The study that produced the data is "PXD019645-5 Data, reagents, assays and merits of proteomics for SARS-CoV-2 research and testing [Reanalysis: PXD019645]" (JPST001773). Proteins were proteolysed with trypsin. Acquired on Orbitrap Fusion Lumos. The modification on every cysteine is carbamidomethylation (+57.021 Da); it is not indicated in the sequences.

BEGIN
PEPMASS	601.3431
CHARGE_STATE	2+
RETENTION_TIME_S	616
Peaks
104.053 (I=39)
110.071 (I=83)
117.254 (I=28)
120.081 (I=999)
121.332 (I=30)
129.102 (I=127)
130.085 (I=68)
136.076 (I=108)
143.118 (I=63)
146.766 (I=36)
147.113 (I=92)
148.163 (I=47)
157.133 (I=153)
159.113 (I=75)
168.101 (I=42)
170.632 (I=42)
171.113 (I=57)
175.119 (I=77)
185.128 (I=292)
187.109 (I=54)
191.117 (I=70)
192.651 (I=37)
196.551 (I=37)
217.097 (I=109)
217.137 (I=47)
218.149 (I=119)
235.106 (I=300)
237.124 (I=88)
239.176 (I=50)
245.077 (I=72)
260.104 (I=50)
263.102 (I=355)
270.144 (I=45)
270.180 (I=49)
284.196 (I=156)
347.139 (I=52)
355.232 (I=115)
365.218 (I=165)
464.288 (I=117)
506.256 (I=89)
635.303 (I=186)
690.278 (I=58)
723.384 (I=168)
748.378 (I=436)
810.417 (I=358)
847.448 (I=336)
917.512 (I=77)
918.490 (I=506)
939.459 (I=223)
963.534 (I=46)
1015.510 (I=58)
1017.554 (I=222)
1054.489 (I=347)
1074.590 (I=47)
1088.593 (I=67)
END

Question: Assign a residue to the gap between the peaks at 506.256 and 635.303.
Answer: The peaks are 129.047 apart, matching glutamate (E) with residue mass 129.043.

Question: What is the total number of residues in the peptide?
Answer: 11 residues in total.

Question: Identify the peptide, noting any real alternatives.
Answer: IAVAVLEETTR
Chance of being right: 99%

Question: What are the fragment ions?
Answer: a2 157.133; y1 175.119; b2 185.128; int. VAV 270.180; b3 284.196; b4 355.232; y4 506.256; y5 635.303; y6 748.378; y7 847.448; y8 918.490; y9 1017.554; y10 1088.593
Probable second peptide in the scan: FDESMQVFAK (2+, m/z 601.28): y1 147.113; y2 218.149; b2 263.102; y3 365.218; y4 464.288; y6 723.384; y7 810.417; y8 939.459; y9 1054.489